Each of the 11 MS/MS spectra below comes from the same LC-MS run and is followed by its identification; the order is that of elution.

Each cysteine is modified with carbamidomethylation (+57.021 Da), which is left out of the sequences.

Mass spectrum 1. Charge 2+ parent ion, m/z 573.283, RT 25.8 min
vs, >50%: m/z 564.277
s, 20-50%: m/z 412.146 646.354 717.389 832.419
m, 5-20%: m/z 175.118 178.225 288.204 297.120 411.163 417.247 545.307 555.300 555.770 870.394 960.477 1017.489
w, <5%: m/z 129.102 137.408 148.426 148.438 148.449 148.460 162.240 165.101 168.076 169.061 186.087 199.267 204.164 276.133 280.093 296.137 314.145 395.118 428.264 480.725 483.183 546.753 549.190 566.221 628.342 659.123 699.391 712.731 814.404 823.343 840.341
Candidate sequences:
1. QGQDATQELR, 99%
Matched peaks:
ion	m/z
parent-H2O^2	564.277
y5	646.354
y7	832.419
y6	717.389
b4-NH3	412.146
b3-NH3	297.120
y2	288.204
y4	545.307
y3	417.247
y9	1017.489
y1	175.118
y8	960.477
b4-H2O	411.163
b2-H2O	168.076
b2	186.087
b5-NH3	483.183
b3-H2O	296.137
b8-H2O	840.341
b2-NH3	169.061
y5-H2O	628.342
b3	314.145
y7-H2O	814.404

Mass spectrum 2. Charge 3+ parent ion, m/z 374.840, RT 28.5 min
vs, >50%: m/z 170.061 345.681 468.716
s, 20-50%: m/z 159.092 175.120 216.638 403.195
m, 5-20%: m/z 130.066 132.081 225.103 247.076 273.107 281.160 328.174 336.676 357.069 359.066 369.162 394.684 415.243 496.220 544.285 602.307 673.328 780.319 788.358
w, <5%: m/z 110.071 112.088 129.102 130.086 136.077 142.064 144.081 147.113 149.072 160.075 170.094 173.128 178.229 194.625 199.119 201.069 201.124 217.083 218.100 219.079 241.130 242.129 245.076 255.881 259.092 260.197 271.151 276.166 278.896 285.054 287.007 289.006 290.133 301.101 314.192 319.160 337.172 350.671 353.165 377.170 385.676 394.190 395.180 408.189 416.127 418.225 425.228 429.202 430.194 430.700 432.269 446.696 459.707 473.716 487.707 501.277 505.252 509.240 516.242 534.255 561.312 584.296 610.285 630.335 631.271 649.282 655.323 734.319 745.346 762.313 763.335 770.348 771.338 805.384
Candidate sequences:
1. WMDEETRR, 99%
Matched peaks:
ion	m/z
y7^2	468.716
y5^2	345.681
imm(W)	159.092
y6^2	403.195
y3^2	216.638
y1	175.120
y6-NH3	788.358
y5-H2O^2	336.676
y4^2	281.160
y5-NH3	673.328
y4-NH3	544.285
y3-NH3	415.243
parent-NH3^3	369.162
y6-NH3^2	394.684
MD internal	247.076
DE-CO internal	217.083
y5-NH3^2	337.172
imm(R-NH3)	112.088
y7-H2O^2	459.707
y3	432.269
DE internal	245.076
y6	805.384
a2	290.133
y6-H2O^2	394.190
MD-CO internal	219.079
y4	561.312
EETR internal	516.242
EE internal	259.092
y2-NH3	314.192

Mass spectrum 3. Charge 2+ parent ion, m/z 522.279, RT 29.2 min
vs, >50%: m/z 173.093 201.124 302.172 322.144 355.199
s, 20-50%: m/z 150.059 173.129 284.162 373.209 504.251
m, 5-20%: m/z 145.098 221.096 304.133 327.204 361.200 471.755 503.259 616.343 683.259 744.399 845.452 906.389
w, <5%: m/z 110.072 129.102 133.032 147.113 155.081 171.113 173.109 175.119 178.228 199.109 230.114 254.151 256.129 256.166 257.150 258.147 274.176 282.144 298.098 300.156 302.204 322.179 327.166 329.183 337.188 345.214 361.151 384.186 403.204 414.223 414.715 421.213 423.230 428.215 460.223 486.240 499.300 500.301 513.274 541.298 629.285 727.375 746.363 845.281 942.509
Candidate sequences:
1. TPTQLEGAAR, 90%
Matched peaks:
ion	m/z
y9^2	471.755
y8	845.452
y6	616.343
y7	744.399
y5	503.259
parent-H2O^2	513.274
a2	171.113
b2	199.109
y8-H2O^2	414.223
y8^2	423.230
b3-H2O	282.144
b3	300.156
b4	428.215
y1	175.119
b7	727.375
b5	541.298
y9	942.509
y8-NH3^2	414.715

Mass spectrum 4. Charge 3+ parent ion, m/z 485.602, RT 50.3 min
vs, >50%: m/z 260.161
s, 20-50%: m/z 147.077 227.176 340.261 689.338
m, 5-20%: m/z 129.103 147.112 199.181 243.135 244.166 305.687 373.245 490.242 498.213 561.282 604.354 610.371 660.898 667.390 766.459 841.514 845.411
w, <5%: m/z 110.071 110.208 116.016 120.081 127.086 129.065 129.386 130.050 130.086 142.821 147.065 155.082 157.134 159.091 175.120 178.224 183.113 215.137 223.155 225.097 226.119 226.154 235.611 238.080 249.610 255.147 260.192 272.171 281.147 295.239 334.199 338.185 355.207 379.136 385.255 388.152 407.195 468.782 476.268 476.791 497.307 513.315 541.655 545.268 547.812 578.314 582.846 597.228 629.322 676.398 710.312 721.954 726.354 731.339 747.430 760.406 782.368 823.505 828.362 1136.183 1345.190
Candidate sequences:
1. RFDAAQVGPQIPR, 99%
Matched peaks:
ion	m/z
b6	689.338
y6	667.390
y5	610.371
b5	561.282
y7	766.459
b4	490.242
b8	845.411
y5^2	305.687
y2	272.171
y4	513.315
y1	175.120
y6^2	334.199
y3	385.255
y2-NH3	255.147
b5^2	281.147
imm(F)	120.081
Further peaks fit a co-eluting peptide: HSICINGEWDPK (3+), giving y1 147.112, b2 225.097, y2 244.166, b3 338.185, b4 498.213, y6 731.339, b7 782.368

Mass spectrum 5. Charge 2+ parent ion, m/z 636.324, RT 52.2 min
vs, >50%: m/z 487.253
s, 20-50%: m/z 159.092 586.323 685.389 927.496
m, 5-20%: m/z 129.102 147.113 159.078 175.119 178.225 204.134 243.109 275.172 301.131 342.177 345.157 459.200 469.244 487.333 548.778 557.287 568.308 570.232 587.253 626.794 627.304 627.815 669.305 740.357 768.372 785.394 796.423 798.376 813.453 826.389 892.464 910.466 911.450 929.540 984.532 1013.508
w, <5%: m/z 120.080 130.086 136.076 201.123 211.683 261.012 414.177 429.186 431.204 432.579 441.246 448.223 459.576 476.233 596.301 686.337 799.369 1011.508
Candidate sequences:
1. TGWNQVVPDAGK, 99%
Matched peaks:
ion	m/z
y5	487.253
y6	586.323
imm(W)	159.092
y7	685.389
y9	927.496
y8	813.453
y3	275.172
b3	345.157
y10-NH3^2	548.778
b6-NH3	669.305
b4	459.200
parent-NH3^2	627.815
b5-NH3	570.232
y8-NH3	796.423
y5-H2O	469.244
b7-NH3	768.372
y9-NH3	910.466
y1-H2O	129.102
y1	147.113
b5	587.253
b7	785.394
WN internal	301.131
NQV internal	342.177
y2	204.134
y10^2	557.287
NQ internal	243.109
b2	159.078
y6-H2O	568.308
b6	686.337
NQVV internal	441.246
a4	431.204
y1-NH3	130.086

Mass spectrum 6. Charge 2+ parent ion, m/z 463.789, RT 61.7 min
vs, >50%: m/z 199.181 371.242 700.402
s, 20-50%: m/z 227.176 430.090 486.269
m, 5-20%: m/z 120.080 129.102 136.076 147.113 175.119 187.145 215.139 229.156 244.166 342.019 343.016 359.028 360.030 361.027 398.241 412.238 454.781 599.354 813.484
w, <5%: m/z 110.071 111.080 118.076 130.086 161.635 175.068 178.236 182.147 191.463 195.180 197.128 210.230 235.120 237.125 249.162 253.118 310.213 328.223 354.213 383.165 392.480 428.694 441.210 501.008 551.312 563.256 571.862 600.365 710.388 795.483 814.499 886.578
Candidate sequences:
1. LLTLDPVR, 99%
Matched peaks:
ion	m/z
y6	700.402
a2	199.181
y3	371.242
b2	227.176
y4	486.269
y5	599.354
y7	813.484
y1	175.119
y7-H2O^2	398.241
parent-H2O^2	454.781
LT internal	215.139
LT-CO internal	187.145
y7-H2O	795.483
b3-H2O	310.213
b3	328.223
y3-NH3	354.213
PV internal	197.128

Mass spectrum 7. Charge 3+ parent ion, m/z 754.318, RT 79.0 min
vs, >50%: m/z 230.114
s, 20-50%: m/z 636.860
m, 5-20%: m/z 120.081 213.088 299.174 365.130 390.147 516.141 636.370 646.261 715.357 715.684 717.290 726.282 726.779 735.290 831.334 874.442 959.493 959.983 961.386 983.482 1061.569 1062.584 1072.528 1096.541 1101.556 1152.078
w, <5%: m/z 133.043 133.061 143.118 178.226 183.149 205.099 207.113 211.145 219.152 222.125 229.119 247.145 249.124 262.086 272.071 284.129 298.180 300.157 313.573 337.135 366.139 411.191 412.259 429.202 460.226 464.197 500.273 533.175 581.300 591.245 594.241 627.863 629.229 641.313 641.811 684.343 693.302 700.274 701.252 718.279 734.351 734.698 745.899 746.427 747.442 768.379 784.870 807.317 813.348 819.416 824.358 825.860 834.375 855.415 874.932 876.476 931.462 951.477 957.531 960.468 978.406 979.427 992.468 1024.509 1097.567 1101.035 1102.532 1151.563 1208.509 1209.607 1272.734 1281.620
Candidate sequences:
1. QCEDLANFTENM(+15.99)VVFGCPN, 99%
Matched peaks:
ion	m/z
y2	230.114
imm(F)	120.081
b4-NH3	516.141
b6	717.290
y2-NH3	213.088
b7	831.334
FGC internal	365.130
b8-NH3	961.386
b5	646.261
y3	390.147
LAN internal	299.174
b8	978.406
b5-NH3	629.229
y5	594.241
b6-NH3	700.274
imm(C(cam))	133.043
b10	1208.509
VFGC internal	464.197
b2-NH3	272.071
EDLA internal	429.202
y1	133.061
y6	693.302
b4	533.175
NM(+15.99)VV internal	460.226
DLA internal	300.157

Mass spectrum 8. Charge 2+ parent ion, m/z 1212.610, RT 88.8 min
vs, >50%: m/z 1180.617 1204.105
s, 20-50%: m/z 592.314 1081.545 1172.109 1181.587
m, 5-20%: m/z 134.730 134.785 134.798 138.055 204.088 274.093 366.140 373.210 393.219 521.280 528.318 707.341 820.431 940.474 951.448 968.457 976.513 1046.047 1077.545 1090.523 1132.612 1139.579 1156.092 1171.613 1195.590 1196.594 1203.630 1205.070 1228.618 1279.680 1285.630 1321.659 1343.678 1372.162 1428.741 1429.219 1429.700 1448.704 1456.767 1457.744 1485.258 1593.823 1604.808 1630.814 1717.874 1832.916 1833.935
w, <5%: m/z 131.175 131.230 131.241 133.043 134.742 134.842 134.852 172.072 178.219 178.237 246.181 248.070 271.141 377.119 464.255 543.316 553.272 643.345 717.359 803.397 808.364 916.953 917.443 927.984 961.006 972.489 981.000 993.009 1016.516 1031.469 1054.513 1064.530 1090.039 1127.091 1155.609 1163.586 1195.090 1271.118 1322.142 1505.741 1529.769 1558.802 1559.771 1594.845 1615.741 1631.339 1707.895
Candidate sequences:
1. NGVGLEFNHLFGYGVLDAGAM(+15.99)VK, 99%
Matched peaks:
ion	m/z
parent-CH4SO^2	1180.617
parent-NH3^2	1204.105
y6	592.314
b10	1081.545
b11	1228.618
y13	1343.678
y12	1196.594
b9	968.457
y20^2	1077.545
y7	707.341
y5	521.280
y10	976.513
y14	1456.767
b13	1448.704
y13-CH4SO	1279.680
y8	820.431
b17	1832.916
y6-CH4SO	528.318
y11	1139.579
b16	1717.874
y15	1593.823
y12-CH4SO	1132.612
b15	1604.808
b12	1285.630
y3	393.219
a9	940.474
b9-NH3	951.448
y21^2	1127.091
y17^2	927.984
b10-NH3	1064.530
y2	246.181
b20^2	1016.516
y4	464.255
b3	271.141
y22^2	1155.609
b19^2	981.000
b21^2	1090.039
b14	1505.741
b7	717.359
b2	172.072
b6-NH3	553.272
y8-NH3	803.397
b19-NH3^2	972.489
b17^2	916.953
y7-CH4SO	643.345

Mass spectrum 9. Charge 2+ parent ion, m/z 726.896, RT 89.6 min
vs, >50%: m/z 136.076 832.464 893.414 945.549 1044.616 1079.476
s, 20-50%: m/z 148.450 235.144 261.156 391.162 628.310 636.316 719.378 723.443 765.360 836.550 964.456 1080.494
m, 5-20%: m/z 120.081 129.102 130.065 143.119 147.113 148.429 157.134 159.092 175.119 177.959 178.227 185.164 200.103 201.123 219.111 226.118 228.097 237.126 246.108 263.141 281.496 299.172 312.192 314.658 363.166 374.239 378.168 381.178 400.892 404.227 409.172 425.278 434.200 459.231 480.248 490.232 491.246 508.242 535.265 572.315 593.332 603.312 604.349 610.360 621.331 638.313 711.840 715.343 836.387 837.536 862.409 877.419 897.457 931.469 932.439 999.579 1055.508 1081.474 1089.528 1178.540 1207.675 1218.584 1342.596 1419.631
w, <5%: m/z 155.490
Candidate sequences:
1. SGTYVLIDMVLNK, 99%
Matched peaks:
ion	m/z
y8	945.549
y9	1044.616
y7	832.464
imm(Y)	136.076
y6	719.378
b4-H2O	391.162
y2	261.156
b3	246.108
y3	374.239
b5	508.242
a5	480.248
b5-H2O	490.232
y1-H2O	129.102
b6-H2O	603.312
b4	409.172
y10	1207.675
b6	621.331
b3-H2O	228.097
y5	604.349
a6	593.332
y1	147.113
a4	381.178
IDMV internal	459.231

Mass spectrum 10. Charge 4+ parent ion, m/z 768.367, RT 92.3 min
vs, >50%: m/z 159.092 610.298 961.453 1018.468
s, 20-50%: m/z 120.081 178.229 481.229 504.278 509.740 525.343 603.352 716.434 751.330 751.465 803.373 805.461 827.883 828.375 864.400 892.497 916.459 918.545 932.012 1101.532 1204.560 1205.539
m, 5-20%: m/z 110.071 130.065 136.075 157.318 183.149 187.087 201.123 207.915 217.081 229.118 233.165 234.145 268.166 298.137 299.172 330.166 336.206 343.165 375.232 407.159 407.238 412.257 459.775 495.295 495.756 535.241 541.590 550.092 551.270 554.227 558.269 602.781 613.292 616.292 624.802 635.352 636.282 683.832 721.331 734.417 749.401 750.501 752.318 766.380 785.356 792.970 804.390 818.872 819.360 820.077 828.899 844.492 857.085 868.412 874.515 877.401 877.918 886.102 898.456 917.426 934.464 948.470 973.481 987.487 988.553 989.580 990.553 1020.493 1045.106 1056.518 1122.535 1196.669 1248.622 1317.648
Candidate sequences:
1. FSSHVSGTLGQFYQDVLWGPLDTADDSK, 99%
Matched peaks:
ion	m/z
y10	1018.468
y9	961.453
imm(W)	159.092
y11	1204.560
y9^2	481.229
imm(F)	120.081
b15^2	827.883
b11	1101.532
y8	864.400
y10^2	509.740
b8	803.373
b9	916.459
y6	636.282
b11^2	551.270
y12	1317.648
imm(Y)	136.075
b10	973.481
y11^2	602.781
YQD internal	407.159
b5	558.269
LD internal	229.118
LGQ internal	299.172
b16^2	877.401
b16-H2O^2	868.412
b12	1248.622
y14^2	766.380
b12^2	624.802
LDT internal	330.166
b15-H2O^2	818.872
b15-NH3^2	819.360
FYQD internal	554.227
y5	535.241
b9-H2O	898.456
LD-CO internal	201.123
b8-H2O	785.356
y2	234.145
DT internal	217.081
GPL internal	268.166
b12-NH3^2	616.292
QDV internal	343.165
imm(H)	110.071

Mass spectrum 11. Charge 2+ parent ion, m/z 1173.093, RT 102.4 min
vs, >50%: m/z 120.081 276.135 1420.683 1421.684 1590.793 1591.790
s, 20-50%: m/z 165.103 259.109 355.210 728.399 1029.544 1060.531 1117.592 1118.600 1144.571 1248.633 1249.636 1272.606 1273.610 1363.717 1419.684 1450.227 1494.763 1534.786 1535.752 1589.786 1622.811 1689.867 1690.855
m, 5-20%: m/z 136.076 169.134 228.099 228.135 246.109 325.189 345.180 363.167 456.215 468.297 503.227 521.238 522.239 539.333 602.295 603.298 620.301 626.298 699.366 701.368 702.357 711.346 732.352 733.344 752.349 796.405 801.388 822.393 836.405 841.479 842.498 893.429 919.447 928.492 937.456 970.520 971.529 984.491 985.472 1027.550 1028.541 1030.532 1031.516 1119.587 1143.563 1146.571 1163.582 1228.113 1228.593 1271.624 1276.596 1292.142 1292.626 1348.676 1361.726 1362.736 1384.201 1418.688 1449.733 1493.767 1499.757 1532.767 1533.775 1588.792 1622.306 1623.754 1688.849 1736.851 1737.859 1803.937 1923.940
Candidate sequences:
1. INPVWNEMIMFELPDDLLR, 90%
Matched peaks:
ion	m/z
imm(F)	120.081
y6	728.399
y9 13C	1118.600
y10	1248.633
y9	1117.592
b2	228.135
y7	841.479
y8	970.520
b3	325.189
b10	1228.593
y11	1361.726
b7-NH3	836.405
Further peaks fit a co-eluting peptide: FQSSAVMALQEASEAYLVGLFEDTNLCAIHAK (3+), giving b2 276.135, y3 355.210, b3 363.167, y4 468.297, b5 521.238, y5 539.333, b6 620.301, y6 699.366, y14 1588.792

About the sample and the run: The sample originates from Mus musculus. The study examines how small extracellular vesicles released by pancreatic beta cells exposed to pro-inflammatory cytokines affect beta-cell function and islet inflammation. Proteomics compared small EVs from cytokine-treated and untreated MIN6 mouse beta cells. Pelleted small EVs lysed in 2% SDS, BCA quantified, trypsin digested overnight; nanoLC-MS/MS on Orbitrap Fusion Lumos in data-dependent mode; MaxQuant/Andromeda search against mouse SwissProt, label-free with match between runs. The sample: strain: MIN6; material: small extracellular vesicles from beta cells. For digestion, trypsin was used. Data were collected with HCD fragmentation on Orbitrap Fusion Lumos.